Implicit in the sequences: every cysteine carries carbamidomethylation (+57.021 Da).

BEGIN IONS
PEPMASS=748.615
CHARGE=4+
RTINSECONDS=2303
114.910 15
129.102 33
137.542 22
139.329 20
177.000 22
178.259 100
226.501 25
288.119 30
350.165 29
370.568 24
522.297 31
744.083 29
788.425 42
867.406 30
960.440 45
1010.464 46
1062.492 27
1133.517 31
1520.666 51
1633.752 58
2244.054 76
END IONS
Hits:
- KTFPTVNPSTGEVICQVAEGDKEDVDR [0.60]
Precursor neutral mass: 2990.431 Da
Explained peaks:
m/z 288.12: internal TGE
m/z 788.43: b7
m/z 1010.46: y18^2+
m/z 1133.52: y10
m/z 1520.67: y13
m/z 1633.75: y14

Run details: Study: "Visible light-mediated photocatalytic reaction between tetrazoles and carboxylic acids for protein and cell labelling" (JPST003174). The digesting enzyme was trypsin. Ion dissociation was performed by HCD.